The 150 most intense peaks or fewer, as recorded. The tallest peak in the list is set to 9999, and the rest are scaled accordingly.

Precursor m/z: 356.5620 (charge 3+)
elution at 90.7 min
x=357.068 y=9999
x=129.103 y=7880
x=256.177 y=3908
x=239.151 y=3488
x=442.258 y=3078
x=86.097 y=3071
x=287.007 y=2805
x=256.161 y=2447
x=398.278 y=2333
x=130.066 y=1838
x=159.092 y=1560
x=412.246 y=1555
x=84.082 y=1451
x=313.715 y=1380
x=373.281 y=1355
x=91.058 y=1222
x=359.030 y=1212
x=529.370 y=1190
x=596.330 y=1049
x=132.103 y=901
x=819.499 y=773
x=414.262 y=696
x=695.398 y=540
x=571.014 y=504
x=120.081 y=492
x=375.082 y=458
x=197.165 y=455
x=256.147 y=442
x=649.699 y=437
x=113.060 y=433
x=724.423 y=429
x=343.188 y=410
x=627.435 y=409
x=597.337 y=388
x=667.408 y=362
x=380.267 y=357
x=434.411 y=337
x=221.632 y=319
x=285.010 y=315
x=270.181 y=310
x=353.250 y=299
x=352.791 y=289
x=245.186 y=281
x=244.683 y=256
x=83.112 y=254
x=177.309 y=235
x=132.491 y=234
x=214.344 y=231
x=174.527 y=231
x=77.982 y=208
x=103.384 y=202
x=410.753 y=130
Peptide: VRWPGVKLL (firm)
Formula: C52H86N14O10
Backbone bonds with an ion: 7 of 8
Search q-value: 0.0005
Species: Homo sapiens
Observed mass: 1066.664 Da
Residues whose order the peaks leave open: V1-R2
Fragment annotation:
132.103: y1
245.186: y2
373.281: y3
529.370: y5
313.715: y6^2
256.177: b2
442.258: b3
221.632: b3^2
596.330: b5
695.398: b6
412.246: b7^2
239.151: b2-NH3
414.262: a3
667.408: a6
343.188: internal-RW
398.278: internal-GVKL
84.082: Imm-K-NH3
86.097: Imm-L/I
159.092: Imm-W
597.337: b5 isotope

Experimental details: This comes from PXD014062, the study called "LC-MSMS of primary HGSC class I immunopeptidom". The sample under study is from Homo sapiens. Sample details: material: ovarian tumor tissue; clinical group: high-grade serous ovarian carcinoma; extract: MHC class I immunoprecipitated peptides (W6/32). Note that the peptides were measured with no protease digestion. Which instrument? Q Exactive HF.